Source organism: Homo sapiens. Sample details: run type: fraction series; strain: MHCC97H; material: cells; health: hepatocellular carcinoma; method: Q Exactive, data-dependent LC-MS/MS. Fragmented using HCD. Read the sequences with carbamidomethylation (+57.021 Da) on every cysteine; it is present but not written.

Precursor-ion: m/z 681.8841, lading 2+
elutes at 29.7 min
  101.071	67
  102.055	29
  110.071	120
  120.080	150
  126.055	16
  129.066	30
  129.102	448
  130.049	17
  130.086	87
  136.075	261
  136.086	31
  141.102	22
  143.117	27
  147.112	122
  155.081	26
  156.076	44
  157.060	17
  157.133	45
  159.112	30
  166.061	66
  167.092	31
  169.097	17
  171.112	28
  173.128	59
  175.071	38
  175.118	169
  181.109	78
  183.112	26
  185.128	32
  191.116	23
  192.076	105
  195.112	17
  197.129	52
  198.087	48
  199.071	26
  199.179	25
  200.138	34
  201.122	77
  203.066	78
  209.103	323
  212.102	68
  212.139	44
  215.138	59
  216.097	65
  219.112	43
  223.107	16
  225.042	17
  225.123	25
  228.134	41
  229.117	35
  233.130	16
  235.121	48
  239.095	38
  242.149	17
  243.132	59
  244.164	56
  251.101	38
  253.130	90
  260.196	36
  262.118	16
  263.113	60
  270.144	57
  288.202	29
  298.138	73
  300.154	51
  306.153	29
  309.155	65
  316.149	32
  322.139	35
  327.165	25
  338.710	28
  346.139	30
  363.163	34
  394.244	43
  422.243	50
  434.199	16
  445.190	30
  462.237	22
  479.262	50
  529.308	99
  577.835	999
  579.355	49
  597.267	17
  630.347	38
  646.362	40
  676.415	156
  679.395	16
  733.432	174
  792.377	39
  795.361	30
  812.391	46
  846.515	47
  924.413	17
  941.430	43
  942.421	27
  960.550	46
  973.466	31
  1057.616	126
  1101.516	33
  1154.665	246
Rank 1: AHPPNLGPPPPLR
Match confidence: 99%
Elemental formula: C63H99N19O15; Share of listed intensity explained: 45%; Bond coverage: 10 of 12; From protein: Splicing factor 3B subunit 2 (SF3B2, Q13435); Species: Homo sapiens; Measured neutral mass: 1361.754 Da; Order not shown by the fragments: none
Interpreted peaks:
y1+	175.118
y2+	288.202
y5+	579.355
y6+	676.415
y6++	338.710
y7+	733.432
y8+	846.515
y9+	960.550
y10+	1057.616
y10++	529.308
y11+	1154.665
y11++	577.835
y12++	646.362
b2+	209.103
b3+	306.153
a2+	181.109
int(LG-CO)	143.117
int(GP)	155.081
int(LG)	171.112
int(PP)	195.112
int(NL-CO)	200.138
int(PN)	212.102
int(NL)	228.134
int(PPN)	309.155
int(PPNLG)	479.262
H immonium	110.071